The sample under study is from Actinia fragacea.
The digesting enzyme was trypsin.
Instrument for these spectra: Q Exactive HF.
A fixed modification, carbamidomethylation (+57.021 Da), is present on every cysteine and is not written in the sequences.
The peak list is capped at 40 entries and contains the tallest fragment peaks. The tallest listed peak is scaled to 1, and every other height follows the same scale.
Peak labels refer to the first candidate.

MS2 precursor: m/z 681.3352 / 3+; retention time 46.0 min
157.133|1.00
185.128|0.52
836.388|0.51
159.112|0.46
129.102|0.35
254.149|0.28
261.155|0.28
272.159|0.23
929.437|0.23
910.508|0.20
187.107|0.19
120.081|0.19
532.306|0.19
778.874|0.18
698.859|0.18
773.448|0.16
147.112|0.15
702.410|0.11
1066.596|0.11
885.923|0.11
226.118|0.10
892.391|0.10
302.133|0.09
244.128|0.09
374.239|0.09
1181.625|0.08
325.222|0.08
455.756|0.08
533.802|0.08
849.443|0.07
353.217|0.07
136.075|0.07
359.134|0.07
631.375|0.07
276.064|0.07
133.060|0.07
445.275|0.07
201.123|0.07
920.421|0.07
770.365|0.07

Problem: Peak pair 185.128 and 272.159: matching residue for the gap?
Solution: The step is 87.031; serine (S) has residue mass 87.032 and matches it.

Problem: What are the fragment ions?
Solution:
m/z 147.112: y1 +K
m/z 261.155: y2 +N
m/z 374.239: y3 +L
m/z 445.275: y4 +A
m/z 532.306: y5 +S
m/z 631.375: y6 +V
m/z 702.410: y7 +A
m/z 773.448: y8 +A
m/z 910.508: y9 +H
m/z 455.756: y9^2+
m/z 1066.596: y11 +GV
m/z 533.802: y11^2+
m/z 1181.625: y12 +D
m/z 698.859: y14^2+ +SQ
m/z 778.874: y15^2+ +C
m/z 836.388: y16^2+ +D
m/z 885.923: y17^2+ +V
m/z 929.437: y18^2+ +S
m/z 185.128: b2 +AL
m/z 272.159: b3 +S
m/z 129.102: y1-18
m/z 244.128: y2-17
m/z 770.365: y15-17^2+
m/z 254.149: b3-18
m/z 353.217: b4-18
m/z 157.133: a2
m/z 159.112: internal SV-28
m/z 187.107: internal SV
m/z 201.123: internal LS
m/z 276.064: internal DC
m/z 302.133: internal SVD

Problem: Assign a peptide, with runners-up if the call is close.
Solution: ALSVDCSQDGVHAAVSALNK
Estimated probability: 99%